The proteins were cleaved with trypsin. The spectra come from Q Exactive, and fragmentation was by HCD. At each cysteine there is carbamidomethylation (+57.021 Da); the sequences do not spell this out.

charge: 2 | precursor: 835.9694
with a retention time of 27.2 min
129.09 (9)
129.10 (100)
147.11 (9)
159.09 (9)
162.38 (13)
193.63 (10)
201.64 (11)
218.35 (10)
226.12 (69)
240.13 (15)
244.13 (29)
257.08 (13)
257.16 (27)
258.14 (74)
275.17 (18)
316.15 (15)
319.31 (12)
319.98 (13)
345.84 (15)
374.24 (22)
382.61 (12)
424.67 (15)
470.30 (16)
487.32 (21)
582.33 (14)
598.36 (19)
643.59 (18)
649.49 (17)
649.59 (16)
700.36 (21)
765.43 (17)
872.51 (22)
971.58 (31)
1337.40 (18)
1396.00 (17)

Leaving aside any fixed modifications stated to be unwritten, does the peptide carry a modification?
Yes, the peptide carries acetylation on the N-terminus.

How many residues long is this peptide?
Length: 14 residues.

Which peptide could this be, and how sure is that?
1. (ac)-VDKSEVVQKELVQK - 99%

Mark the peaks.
{"147.11": "y1", "275.17": "y2", "374.24": "y3", "487.32": "y4", "872.51": "y7", "971.58": "y8", "765.43": "y13++", "700.36": "b6", "129.10": "y1-H2O", "257.16": "y2-H2O", "258.14": "y2-NH3", "470.30": "y4-NH3", "598.36": "y5-H2O"}

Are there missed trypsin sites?
Yes, 2; the enzyme did not cut after K3 and K9.